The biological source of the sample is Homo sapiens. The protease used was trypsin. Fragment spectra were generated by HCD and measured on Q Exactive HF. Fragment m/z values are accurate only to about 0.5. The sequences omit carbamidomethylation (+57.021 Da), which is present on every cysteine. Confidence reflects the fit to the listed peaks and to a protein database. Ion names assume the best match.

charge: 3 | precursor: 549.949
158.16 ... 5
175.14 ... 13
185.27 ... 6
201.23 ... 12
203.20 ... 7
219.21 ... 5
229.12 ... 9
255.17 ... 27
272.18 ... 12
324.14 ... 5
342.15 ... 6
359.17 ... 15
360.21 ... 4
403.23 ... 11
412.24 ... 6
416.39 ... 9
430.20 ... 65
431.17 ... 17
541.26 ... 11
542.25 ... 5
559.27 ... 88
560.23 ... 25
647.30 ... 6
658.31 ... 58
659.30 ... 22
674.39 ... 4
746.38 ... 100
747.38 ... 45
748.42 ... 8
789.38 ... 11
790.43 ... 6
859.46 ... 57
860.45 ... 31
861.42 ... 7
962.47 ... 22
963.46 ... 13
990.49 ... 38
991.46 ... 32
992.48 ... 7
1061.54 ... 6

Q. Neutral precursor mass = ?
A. M = (m/z − 1.00728) × 3 = 1646.825 Da.

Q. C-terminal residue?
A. The residue is arginine (R).

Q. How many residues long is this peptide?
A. It has 14 residues.

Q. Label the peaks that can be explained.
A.
746.38,b6
559.27,y5
430.20,y4
658.31,y6
859.46,b7
747.38,b6 13C
990.49,b8
860.45,b7 13C
255.17,y2-NH3
560.23,y5 13C
659.30,y6 13C
962.47,a8
431.17,y4 13C
359.17,y3
175.14,y1
272.18,y2
403.23,b3
541.26,y5-H2O
789.38,y7
229.12,b2-H2O
342.15,y3-NH3
412.24,y4-H2O
790.43,y7 13C
158.16,y1-NH3
219.21,a2
360.21,y3 13C

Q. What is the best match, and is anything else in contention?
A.
* VFRPMDLMVEASPR [confident, 99%]

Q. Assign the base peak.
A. What appears at m/z 746.38 is b6, namely the first 6 residues (VFRPMD), charge 1+.

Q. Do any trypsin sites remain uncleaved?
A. Missed sites: 0.